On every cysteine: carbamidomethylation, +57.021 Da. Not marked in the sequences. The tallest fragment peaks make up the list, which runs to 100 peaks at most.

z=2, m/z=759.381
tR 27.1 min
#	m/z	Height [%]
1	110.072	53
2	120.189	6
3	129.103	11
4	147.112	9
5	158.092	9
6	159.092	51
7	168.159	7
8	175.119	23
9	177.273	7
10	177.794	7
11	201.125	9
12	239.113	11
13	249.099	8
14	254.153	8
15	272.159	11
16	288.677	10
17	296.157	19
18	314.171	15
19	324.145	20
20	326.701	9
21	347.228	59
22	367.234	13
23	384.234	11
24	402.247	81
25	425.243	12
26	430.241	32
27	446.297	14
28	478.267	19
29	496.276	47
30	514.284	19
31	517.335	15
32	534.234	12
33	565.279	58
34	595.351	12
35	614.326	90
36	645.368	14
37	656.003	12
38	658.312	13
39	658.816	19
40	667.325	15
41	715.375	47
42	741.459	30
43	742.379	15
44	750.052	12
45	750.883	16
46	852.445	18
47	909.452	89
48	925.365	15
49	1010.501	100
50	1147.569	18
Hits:
* ALWHTGHTPDQVR, probability 99%
PTMs: none; Theoretical neutral mass: 1516.7535 Da; Bonds covered: 9 of 12; Organism: Homo sapiens; Measured neutral mass: 1516.747 Da; Stretches of unproven order: A1-L2, P9-D10, Q11-V12
Peak assignments:
H immonium 110.072
y1-NH3 158.092
W immonium 159.092
y1 175.119
HT internal 239.113
WH internal 324.145
y3-H2O 384.234
y3 402.247
y10-H2O++ 565.279
y5 614.326
y11-H2O++ 658.312
y11-NH3++ 658.816
y11++ 667.325
y6 715.375
p-NH3++ 750.883
y7 852.445
y8 909.452
y9 1010.501
y10 1147.569

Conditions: Sampled organism(s): Homo sapiens. Precursors were fragmented using HCD.